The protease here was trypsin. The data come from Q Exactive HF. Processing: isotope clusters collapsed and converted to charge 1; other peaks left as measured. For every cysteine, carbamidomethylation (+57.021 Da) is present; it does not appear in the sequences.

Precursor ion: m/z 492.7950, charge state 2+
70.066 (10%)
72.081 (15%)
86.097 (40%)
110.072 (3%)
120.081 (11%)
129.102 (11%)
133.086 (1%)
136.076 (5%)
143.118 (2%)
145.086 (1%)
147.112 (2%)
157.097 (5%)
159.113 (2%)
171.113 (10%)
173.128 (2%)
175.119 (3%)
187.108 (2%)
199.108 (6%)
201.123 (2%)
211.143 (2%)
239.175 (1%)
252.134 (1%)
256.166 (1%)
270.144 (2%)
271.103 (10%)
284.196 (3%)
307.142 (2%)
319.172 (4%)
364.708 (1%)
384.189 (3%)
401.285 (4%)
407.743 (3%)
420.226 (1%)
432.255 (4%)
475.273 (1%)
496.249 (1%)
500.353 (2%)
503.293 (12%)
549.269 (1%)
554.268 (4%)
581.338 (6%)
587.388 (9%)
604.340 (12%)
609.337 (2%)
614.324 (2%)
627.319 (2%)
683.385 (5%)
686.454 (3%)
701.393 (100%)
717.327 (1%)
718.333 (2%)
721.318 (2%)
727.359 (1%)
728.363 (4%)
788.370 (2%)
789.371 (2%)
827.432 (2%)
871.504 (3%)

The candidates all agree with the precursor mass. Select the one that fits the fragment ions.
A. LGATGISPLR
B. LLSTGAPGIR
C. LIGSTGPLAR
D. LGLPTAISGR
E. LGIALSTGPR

D
Totals of matched b and y ions: 4 for A, 2 for B, 4 for C, 10 for D and 6 for E.

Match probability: 99%
Labelled peaks: y7 = 701.393, imm. L/I = 86.097, y5 = 503.293, y6 = 604.340, b2 = 171.113, imm. P = 70.066, internal PT = 199.108, y7-H2O = 683.385, y4 = 432.255, y3 = 319.172, y1 = 175.119, b3 = 284.196, y9 = 871.504, y8(2+) = 407.743, internal IS = 201.123, internal LP = 211.143, internal IS-CO = 173.128, internal PTA = 270.144, a2 = 143.118, internal PTA-H2O = 252.134